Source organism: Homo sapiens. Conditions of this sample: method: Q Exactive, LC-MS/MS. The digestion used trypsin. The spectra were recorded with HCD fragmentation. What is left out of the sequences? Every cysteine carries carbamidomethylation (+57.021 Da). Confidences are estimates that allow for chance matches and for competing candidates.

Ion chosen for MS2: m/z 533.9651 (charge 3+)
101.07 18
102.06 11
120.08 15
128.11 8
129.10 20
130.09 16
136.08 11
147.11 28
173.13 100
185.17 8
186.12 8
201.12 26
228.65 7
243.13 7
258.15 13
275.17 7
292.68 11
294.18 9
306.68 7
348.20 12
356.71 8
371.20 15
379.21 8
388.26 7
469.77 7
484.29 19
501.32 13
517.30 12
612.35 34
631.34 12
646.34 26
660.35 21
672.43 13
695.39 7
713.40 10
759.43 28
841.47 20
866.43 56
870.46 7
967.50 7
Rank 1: VRDLQTQLEELQK
P(correct): 99%
Molecular formula: C68H118N20O24; Error: +6.7 ppm; Explained intensity: 47%; Cleavages seen: 10 of 12; Source protein: Golgin subfamily A member 4 (GOLGA4, Q13439); Taxon: Homo sapiens; Observed mass: 1598.873 Da; Order taken from the database: V1-D3
Fragment assignments: y(1) at 147.11, y(2) at 275.17, y(3) at 388.26, y(4) at 517.30, y(5) at 646.34, y(6) at 759.43, b(3) at 371.20, b(4) at 484.29, b(5) at 612.35, b(5)^2+ at 306.68, b(6) at 713.40, b(7) at 841.47, y(1)-H2O at 129.10, y(1)-NH3 at 130.09, y(2)-NH3 at 258.15, y(7)-NH3 at 870.46, b(6)-H2O at 695.39, b(6)-H2O^2+ at 348.20, immonium Q at 101.07, immonium E at 102.06